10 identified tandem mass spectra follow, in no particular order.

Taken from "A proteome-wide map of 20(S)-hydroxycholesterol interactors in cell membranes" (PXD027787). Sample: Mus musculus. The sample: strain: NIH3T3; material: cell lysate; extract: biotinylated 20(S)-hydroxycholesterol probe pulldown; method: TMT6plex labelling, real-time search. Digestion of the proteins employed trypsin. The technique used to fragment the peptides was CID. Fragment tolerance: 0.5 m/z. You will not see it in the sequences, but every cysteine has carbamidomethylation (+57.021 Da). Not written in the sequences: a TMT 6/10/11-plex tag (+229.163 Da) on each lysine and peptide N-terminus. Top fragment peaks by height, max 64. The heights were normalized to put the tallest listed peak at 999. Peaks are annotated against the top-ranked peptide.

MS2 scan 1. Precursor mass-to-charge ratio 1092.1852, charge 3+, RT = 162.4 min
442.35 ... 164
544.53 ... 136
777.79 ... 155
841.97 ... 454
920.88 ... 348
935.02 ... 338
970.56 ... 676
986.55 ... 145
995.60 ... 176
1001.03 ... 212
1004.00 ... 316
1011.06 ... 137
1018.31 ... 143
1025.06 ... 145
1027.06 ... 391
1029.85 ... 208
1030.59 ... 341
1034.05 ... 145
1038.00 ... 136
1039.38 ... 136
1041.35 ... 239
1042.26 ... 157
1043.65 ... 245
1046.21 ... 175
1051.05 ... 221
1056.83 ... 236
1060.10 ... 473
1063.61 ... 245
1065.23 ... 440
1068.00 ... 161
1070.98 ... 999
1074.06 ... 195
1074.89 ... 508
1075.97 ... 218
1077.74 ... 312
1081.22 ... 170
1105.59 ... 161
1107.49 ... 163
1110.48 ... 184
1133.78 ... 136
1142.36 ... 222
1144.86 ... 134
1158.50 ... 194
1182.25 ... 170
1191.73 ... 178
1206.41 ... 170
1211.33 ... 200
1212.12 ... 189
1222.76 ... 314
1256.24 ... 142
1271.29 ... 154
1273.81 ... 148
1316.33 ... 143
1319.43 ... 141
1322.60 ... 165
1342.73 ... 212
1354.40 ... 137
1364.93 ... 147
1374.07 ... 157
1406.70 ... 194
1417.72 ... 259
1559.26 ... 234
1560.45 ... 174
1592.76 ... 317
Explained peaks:
mz,ion
1107.49,y9
1222.76,y10
1406.70,y12
1592.76,y13
1158.50,y19^2
1417.72,b10
841.97,b12^2
935.02,b13^2
970.56,b14^2
1027.06,b15^2
1142.36,b17^2
1191.73,b18^2
1256.24,b19^2
442.35,b2-H2O
First choice: TEWEALELTDHQWALDDVEEELM[Oxidation]AR (prob. 99%)
Elemental formula: C140[13C]4H217N34[15N]O50S
Theoretical neutral mass: 3273.5339 Da
Precursor error: -0.0 ppm
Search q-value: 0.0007
Source protein: ER membrane protein complex subunit 3 (Emc3, Q99KI3)
Order not shown by the fragments: T1-L6, E7-D10, H11-Q12, E20-R25

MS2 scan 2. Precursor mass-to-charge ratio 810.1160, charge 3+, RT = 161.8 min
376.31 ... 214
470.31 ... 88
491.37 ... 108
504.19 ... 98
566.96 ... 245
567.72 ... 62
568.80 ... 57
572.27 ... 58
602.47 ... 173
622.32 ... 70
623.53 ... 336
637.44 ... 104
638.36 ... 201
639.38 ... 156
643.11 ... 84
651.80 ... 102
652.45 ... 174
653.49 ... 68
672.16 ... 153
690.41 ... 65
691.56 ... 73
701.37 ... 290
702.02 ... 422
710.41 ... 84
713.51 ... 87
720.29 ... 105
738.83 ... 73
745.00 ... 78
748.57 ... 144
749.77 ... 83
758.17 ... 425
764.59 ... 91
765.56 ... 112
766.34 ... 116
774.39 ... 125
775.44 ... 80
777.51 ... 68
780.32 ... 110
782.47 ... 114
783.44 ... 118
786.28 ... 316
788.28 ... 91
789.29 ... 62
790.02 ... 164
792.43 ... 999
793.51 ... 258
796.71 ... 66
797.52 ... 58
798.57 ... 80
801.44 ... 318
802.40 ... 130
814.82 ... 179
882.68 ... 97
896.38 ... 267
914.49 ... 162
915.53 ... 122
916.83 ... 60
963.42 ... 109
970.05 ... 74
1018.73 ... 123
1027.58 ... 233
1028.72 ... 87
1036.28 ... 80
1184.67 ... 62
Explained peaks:
mz,ion
376.31,y1
491.37,y2
638.36,y3
801.44,y4
914.49,y5
1027.58,y6
713.51,b5
566.96,b9^2
623.53,b10^2
651.80,b11^2
701.37,b12^2
758.17,b13^2
782.47,b6-H2O
643.11,b11-H2O^2
783.44,b6-NH3 or y4-H2O
814.82,b14^2 or y12^2
802.40,y4 isotope
915.53,y5 isotope
1028.72,y6 isotope
First choice: VANAQSFNAIGVLIYM[Oxidation]DK (prob. 90%)
Elemental formula: C104[13C]8H180N24[15N]2O31S
Theoretical neutral mass: 2427.3238 Da
Precursor error: +1.0 ppm
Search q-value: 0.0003
Source protein: Transferrin receptor protein 1 (Tfrc, Q62351)
Order not shown by the fragments: V1-Q5, S6-A9

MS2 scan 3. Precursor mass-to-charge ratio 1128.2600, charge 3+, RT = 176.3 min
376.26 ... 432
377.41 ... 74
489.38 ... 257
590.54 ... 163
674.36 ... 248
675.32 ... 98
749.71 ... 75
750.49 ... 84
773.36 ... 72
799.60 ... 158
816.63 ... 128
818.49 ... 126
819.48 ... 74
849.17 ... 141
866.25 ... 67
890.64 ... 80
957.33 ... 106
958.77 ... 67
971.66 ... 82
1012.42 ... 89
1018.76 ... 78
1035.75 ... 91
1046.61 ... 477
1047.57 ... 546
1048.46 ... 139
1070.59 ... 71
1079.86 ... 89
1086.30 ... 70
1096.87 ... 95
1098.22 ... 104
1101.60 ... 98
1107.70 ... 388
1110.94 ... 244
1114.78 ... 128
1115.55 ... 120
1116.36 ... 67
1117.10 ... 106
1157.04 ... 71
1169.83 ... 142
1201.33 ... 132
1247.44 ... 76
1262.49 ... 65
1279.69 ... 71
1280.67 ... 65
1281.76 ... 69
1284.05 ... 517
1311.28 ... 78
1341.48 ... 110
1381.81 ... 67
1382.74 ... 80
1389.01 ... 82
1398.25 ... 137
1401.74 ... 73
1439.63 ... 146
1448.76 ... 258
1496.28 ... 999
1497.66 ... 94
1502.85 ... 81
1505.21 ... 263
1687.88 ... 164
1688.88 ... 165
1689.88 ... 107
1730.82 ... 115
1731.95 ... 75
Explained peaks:
mz,ion
376.26,y1
489.38,y2
590.54,y3
818.49,y5
1279.69,y9
674.36,b4
1046.61,b7
1382.74,b11-H2O
1117.10,b18-H2O^2
377.41,y1 isotope
675.32,b4 isotope
819.48,y5 isotope
1280.67,y9 isotope
First choice: EPAFPFQPGSITEVCITFDQADLTIK (prob. 90%)
Elemental formula: C149[13C]8H242N32[15N]2O46S
Theoretical neutral mass: 3381.7572 Da
Precursor error: +0.3 ppm
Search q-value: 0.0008
Source protein: Galectin-1 (Lgals1, P16045)
Order not shown by the fragments: E1-F4, P5-Q7, P8-T17, F18-A21, D22-L23

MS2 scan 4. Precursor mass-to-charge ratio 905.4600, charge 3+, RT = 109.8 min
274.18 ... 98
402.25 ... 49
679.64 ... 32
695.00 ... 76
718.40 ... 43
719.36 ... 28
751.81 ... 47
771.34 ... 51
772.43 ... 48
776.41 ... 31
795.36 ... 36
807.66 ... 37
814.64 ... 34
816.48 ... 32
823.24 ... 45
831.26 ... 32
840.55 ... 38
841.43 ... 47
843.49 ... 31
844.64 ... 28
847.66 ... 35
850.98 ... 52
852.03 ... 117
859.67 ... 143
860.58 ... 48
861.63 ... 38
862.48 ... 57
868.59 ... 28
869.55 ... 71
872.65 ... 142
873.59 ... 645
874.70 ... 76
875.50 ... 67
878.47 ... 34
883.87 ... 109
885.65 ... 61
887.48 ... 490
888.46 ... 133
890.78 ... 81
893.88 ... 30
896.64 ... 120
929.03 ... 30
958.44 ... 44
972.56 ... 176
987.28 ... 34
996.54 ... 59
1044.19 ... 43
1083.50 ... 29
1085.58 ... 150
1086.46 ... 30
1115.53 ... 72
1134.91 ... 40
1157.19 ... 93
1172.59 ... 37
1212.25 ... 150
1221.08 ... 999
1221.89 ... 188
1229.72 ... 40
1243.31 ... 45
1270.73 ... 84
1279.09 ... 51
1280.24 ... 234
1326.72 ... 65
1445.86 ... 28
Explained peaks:
mz,ion
274.18,y2
771.34,y7
695.00,y10^2
816.48,y12^2
1157.19,y17^2
402.25,b2
996.54,b6
1326.72,b9
890.78,b11^2
972.56,b12^2
1085.58,b14^2
1221.08,b17^2
1270.73,b18^2
841.43,b5-H2O
1212.25,b17-H2O^2
859.67,b5 or y13^2
First choice: GDFFYHSENPKYPEVGDVR (prob. 99%)
Elemental formula: C119[13C]8H182N28[15N]2O36
Theoretical neutral mass: 2713.3542 Da
Precursor error: +1.5 ppm
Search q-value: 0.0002
Source protein: Transmembrane protein 43 (Tmem43, Q9DBS1)
Order not shown by the fragments: G1-D2, F3-H6, E8-N9, P10-K11, P13-E14, V15-D17

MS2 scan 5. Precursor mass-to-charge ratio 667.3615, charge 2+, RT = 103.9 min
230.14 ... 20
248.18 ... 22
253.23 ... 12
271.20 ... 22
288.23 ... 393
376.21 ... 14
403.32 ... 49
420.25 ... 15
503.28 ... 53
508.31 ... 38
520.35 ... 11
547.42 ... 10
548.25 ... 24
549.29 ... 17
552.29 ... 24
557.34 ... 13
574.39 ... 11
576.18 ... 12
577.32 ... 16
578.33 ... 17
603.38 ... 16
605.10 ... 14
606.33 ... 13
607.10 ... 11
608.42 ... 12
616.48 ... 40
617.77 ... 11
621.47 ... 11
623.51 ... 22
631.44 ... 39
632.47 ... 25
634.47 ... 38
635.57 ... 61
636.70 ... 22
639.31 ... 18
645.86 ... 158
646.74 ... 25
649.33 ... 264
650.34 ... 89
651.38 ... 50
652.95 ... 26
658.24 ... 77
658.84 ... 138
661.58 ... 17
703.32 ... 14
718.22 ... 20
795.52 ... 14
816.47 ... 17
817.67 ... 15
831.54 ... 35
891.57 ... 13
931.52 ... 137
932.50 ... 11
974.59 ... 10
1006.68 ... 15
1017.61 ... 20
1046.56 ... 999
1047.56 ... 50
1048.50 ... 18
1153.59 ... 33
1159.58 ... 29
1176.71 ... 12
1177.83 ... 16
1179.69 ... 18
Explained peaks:
mz,ion
288.23,y2
403.32,y3
631.44,y5
831.54,y7
503.28,b3
616.48,b4
931.52,b7
1046.56,b8
1159.58,b9
271.20,y2-NH3
932.50,b7 isotope
1047.56,b8 isotope
First choice: SGEISIDDIR (prob. 99%)
Elemental formula: C53[13C]4H97N14[15N]O21
Theoretical neutral mass: 1332.7088 Da
Precursor error: -0.3 ppm
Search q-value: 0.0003
Source protein: Neuropilin-2 (Nrp2, O35375)
Order not shown by the fragments: S1-E3, I6-D7

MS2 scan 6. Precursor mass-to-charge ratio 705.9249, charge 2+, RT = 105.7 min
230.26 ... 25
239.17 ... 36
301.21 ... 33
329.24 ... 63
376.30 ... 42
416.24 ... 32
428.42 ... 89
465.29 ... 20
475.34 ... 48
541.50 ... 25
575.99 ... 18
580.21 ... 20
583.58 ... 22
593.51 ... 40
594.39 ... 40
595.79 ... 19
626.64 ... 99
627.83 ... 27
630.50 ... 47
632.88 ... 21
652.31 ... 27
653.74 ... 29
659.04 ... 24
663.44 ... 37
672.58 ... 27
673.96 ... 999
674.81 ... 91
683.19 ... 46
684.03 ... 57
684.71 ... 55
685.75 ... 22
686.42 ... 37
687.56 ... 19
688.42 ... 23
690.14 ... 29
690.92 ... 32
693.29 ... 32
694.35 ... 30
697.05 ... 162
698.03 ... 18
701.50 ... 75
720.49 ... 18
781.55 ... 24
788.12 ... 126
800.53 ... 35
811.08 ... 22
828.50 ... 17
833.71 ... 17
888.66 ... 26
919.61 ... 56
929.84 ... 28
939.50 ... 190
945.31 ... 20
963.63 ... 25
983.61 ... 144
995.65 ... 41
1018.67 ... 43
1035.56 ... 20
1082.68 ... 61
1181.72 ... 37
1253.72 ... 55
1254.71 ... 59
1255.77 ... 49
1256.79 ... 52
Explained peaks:
mz,ion
376.30,y1
686.42,y3
983.61,y6
1082.68,y7
329.24,b1
428.42,b2
626.64,b4
888.66,b6
1035.56,b7
301.21,a1
697.05,parent-H2O^2
627.83,b4 isotope
687.56,y3 isotope
First choice: VVPTVYM[Oxidation]K (prob. 99%)
Elemental formula: C60[13C]8H113N11[15N]2O16S
Theoretical neutral mass: 1409.8358 Da
Precursor error: -0.4 ppm
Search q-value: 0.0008
Source protein: Endoplasmic reticulum-Golgi intermediate compartment protein 3 (Ergic3, Q9CQE7)
Order not shown by the fragments: P3-T4

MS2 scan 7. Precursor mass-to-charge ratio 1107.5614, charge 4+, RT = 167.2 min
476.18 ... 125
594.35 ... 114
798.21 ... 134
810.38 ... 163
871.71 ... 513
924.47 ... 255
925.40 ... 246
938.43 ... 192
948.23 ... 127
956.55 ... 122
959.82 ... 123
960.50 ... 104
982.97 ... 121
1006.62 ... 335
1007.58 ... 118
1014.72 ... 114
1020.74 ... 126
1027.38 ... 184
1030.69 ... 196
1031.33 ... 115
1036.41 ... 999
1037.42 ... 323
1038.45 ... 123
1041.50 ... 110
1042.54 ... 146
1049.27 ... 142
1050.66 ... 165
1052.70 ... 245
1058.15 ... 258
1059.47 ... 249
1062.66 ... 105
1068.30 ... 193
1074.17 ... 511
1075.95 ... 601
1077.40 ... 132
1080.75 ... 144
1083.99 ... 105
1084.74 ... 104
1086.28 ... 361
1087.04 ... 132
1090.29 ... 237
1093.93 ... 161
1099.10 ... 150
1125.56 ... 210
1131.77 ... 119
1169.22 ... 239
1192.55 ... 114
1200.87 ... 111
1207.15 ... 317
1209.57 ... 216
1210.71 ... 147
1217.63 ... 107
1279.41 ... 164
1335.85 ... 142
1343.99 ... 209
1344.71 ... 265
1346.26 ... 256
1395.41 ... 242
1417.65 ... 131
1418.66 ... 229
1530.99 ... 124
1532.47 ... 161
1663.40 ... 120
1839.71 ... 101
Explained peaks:
mz,ion
594.35,y5
810.38,y7
924.47,y8
1209.57,y11
1062.66,y20^2
1343.99,y25^2
1417.65,y26^2
1059.47,y29^3
798.21,b13^2
871.71,b14^2
1083.99,b18^2
959.82,b24^3
1418.66,b38^3
1210.71,y11 isotope
First choice: AALPSHVVTM[Oxidation]LDNFPTNLHPM[Oxidation]SQLSAAITALNSESNFAR (prob. 90%)
Elemental formula: C190[13C]4H309N52[15N]O61S2
Theoretical neutral mass: 4426.2252 Da
Precursor error: -2.0 ppm
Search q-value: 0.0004
Source protein: Citrate synthase, mitochondrial (Cs, Q9CZU6)
Order not shown by the fragments: A1-M10, L11-N13, P15-L18, P20-L24, S25-I28, T29-L31, S33-E34, S35-A38

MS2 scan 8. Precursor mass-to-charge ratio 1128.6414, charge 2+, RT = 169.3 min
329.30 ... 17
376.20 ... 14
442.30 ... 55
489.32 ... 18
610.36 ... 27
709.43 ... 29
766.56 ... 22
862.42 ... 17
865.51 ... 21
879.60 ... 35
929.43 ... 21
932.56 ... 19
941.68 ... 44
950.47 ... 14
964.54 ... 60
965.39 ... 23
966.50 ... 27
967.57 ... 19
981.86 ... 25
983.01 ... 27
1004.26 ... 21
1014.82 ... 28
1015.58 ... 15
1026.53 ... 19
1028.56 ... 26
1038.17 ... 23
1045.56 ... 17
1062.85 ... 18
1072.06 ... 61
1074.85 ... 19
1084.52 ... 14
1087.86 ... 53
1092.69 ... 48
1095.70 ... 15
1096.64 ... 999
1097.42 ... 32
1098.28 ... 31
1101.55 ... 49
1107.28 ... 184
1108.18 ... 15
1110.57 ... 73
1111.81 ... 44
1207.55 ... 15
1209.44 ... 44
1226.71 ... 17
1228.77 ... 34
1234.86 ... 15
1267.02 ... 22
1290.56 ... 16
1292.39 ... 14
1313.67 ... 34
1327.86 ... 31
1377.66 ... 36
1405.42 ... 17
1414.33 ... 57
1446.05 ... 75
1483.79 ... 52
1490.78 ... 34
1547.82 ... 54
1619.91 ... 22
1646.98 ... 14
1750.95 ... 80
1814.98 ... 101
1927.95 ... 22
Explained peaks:
mz,ion
929.43,y5
1028.56,y6
1377.66,y9
1490.78,y10
1547.82,y11
1814.98,y14
1927.95,y15
964.54,y15^2
329.30,b1
442.30,b2
610.36,b4
709.43,b5
766.56,b6
879.60,b7
966.50,b8
1228.77,b10
1327.86,b11
1619.91,b13
1110.57,y7-NH3
967.57,b8 isotope
First choice: VLPAVGISYVVYENM[Oxidation]K (prob. 99%)
Elemental formula: C99[13C]8H172N20[15N]2O28S
Theoretical neutral mass: 2255.2641 Da
Precursor error: +1.8 ppm
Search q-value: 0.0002
Source protein: Mitochondrial adenyl nucleotide antiporter SLC25A24 (Slc25a24, Q8BMD8)
Order not shown by the fragments: P3-A4, Y9-V10, Y12-E13, N14-K16

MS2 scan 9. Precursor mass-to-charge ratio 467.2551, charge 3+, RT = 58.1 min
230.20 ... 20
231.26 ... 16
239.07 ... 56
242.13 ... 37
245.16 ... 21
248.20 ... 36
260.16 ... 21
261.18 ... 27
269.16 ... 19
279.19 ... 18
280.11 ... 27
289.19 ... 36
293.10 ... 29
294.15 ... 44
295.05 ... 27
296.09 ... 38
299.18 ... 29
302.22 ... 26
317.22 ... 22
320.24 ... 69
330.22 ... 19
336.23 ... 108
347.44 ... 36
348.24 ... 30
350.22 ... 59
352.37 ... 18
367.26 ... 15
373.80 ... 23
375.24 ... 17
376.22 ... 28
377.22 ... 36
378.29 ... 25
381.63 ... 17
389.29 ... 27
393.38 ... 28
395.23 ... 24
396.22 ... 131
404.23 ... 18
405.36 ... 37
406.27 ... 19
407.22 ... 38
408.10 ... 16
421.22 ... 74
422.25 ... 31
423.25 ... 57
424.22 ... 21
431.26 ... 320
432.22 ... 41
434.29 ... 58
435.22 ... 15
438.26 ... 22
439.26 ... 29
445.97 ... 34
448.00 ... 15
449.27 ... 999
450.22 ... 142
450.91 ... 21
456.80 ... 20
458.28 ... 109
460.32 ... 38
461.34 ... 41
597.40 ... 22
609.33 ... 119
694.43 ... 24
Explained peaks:
mz,ion
389.29,y3
460.32,y4
597.40,y5
694.43,y6
396.22,y7^2
609.33,b3
First choice: YSEPPHALTR (prob. 90%)
Elemental formula: C60[13C]4H99N16[15N]O18
Theoretical neutral mass: 1398.7459 Da
Precursor error: -1.7 ppm
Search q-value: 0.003
Source protein: Ephrin type-A receptor 2 (Epha2, Q03145)
Order not shown by the fragments: Y1-E3, L8-R10

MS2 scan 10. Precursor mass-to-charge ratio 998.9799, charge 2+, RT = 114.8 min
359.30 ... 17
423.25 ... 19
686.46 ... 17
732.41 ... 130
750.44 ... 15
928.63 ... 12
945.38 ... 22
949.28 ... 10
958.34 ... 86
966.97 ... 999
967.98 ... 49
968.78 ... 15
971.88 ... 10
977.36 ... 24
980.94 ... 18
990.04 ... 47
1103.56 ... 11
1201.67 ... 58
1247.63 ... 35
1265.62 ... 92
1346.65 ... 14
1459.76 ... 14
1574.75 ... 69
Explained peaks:
mz,ion
423.25,y3
750.44,y6
1265.62,y11
732.41,b4
1346.65,b10
1459.76,b11
1574.75,b12
1103.56,y9-H2O
977.36,a7
990.04,parent-H2O^2
First choice: CNLDGSELEVIDTM[Oxidation]R (prob. 90%)
Elemental formula: C78[13C]4H138N21[15N]O31S2
Theoretical neutral mass: 1995.9444 Da
Precursor error: +0.4 ppm
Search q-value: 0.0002
Source protein: Prolow-density lipoprotein receptor-related protein 1 (Lrp1, Q91ZX7)
Order not shown by the fragments: C1-D4, G5-E9, T13-R15